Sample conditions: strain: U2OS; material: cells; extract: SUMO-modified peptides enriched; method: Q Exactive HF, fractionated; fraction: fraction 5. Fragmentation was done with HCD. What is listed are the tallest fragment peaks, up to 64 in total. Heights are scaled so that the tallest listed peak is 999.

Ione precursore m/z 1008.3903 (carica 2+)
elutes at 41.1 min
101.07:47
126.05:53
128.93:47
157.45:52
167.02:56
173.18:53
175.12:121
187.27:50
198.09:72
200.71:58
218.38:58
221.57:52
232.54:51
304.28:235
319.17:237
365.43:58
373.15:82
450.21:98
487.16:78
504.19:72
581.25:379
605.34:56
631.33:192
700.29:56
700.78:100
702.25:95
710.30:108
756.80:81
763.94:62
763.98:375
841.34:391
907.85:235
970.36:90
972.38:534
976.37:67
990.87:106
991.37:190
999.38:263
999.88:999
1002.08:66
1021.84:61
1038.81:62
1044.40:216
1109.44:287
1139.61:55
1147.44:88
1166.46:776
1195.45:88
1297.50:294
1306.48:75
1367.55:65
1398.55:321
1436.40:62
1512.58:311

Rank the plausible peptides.
- SNGNMNTMGHMMEMMGSR - 99%

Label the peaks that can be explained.
y_1: 175.12
y_3: 319.17
b_4: 373.15
y_4: 450.21
b_5-NH3: 487.16
b_5: 504.19
y_5: 581.25
b_7-NH3: 702.25
y_6: 710.30
y_13(2+): 756.80
y_7: 841.34
y_16(2+): 907.85
y_8: 972.38
precursor-H2O(2+): 999.38
precursor-NH3(2+): 999.88
b_10: 1044.40
y_9: 1109.44
y_10: 1166.46
y_11: 1297.50
b_12: 1306.48
y_12: 1398.55
y_13: 1512.58